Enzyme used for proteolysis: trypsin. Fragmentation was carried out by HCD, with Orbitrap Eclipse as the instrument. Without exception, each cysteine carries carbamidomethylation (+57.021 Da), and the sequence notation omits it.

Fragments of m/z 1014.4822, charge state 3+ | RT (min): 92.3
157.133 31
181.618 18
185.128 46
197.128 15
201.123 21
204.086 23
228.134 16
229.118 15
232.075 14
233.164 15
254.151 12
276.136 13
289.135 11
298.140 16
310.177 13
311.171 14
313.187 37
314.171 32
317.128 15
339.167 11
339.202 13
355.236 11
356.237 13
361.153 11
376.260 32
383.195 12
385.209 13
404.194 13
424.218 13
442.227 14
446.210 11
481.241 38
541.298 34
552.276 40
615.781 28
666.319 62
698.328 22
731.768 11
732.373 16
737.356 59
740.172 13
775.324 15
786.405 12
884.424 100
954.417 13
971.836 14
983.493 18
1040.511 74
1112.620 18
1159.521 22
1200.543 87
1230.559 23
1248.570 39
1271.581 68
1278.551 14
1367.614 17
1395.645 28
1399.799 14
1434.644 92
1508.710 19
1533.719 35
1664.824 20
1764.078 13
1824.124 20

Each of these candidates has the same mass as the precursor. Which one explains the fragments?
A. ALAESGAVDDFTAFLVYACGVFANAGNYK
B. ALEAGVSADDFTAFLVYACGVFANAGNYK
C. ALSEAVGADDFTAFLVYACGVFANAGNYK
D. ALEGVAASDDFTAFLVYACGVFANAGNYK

B
The number of matched b and y ions is 18 for A, 21 for B, 17 for C and 19 for D.

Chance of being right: 0.99
Assigned peaks: 157.13 = a2; 185.13 = b2; 228.13 = int. AGV; 232.08 = int. AC; 310.18 = y2; 314.17 = b3; 317.13 = int. CGV; 385.21 = b4; 404.19 = int. FANA; 424.22 = y3; 442.23 = b5; 481.24 = y4; 541.30 = b6; 552.28 = y5; 666.32 = y6; 737.36 = y7; 884.42 = y8; 983.49 = y9; 1040.51 = y10; 1159.52 = b12-18; 1200.54 = y11; 1230.56 = b13-18; 1248.57 = b13; 1271.58 = y12; 1395.65 = b14; 1434.64 = y13; 1508.71 = b15; 1533.72 = y14